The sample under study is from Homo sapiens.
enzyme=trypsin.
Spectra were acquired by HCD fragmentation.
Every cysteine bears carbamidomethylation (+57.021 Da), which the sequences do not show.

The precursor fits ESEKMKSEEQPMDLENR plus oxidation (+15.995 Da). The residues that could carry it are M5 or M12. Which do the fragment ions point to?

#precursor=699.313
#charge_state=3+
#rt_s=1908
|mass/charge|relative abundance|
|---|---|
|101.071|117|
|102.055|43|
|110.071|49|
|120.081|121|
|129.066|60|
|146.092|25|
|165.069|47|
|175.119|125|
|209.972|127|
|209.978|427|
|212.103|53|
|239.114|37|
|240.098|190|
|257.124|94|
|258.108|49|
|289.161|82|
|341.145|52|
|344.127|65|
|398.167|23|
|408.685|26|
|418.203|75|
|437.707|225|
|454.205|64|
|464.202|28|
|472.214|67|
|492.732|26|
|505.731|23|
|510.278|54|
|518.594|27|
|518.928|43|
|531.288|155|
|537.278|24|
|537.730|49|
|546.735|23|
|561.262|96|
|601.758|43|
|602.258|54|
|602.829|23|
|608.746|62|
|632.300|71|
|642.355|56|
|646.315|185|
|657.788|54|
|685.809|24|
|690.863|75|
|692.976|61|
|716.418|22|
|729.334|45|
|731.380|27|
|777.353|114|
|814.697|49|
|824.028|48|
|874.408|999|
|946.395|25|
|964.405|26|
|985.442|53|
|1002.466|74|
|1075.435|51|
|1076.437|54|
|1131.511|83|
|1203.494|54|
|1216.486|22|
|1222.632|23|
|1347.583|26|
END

Modification site M5, peptide ESEKM(+15.99)KSEEQPMDLENR. Modification at M5 explains y7^2 at 437.707, y6 at 777.353 and y7 at 874.408; modification at M12 does not.

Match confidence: near certain
Fragment ions: y1 +R (175.119), y2 +N (289.161), y3 +E (418.203), y4 +L (531.288), y5 +D (646.315), y6 +M (777.353), y7 +P (874.408), y7^2 (437.707), y8 +Q (1002.466), y9 +E (1131.511), y11 +SE (1347.583), y8-NH3 (985.442), y8-H2O^2 (492.732), y12-H2O^2 (729.334), a1 (102.055), int(EQ-H2O) (240.098), int(EQ) (258.108), int(PMD) (344.127), immonium Q (101.071)